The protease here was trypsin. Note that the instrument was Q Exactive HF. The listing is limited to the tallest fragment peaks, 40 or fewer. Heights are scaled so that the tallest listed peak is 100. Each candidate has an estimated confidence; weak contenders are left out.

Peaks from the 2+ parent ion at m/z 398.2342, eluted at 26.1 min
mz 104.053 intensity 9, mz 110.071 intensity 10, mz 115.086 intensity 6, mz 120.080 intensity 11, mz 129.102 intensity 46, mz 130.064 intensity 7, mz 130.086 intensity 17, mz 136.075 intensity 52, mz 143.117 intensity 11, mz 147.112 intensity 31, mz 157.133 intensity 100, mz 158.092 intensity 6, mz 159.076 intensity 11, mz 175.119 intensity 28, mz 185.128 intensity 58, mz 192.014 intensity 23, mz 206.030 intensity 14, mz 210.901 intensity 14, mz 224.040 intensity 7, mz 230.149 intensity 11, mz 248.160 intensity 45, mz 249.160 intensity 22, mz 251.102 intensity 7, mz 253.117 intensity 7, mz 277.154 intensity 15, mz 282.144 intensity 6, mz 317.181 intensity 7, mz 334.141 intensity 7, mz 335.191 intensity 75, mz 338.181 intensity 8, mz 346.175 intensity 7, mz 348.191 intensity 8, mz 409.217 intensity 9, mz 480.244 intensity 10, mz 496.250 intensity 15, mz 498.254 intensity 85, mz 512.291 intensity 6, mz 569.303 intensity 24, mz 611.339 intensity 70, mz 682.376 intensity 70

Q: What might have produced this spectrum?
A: LAIYSTK (very high, 99%)

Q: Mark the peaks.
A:
  129.10 y1-H2O
  130.09 y1-NH3
  136.08 imm(Y)
  147.11 y1
  157.13 a2
  185.13 b2
  230.15 y2-H2O
  248.16 y2
  249.16 internal-IY-CO
  251.10 internal-YS
  277.15 internal-IY
  317.18 y3-H2O
  335.19 y3
  348.19 internal-AIY
  480.24 y4-H2O
  498.25 y4
  611.34 y5
  682.38 y6

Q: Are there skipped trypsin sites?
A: Zero.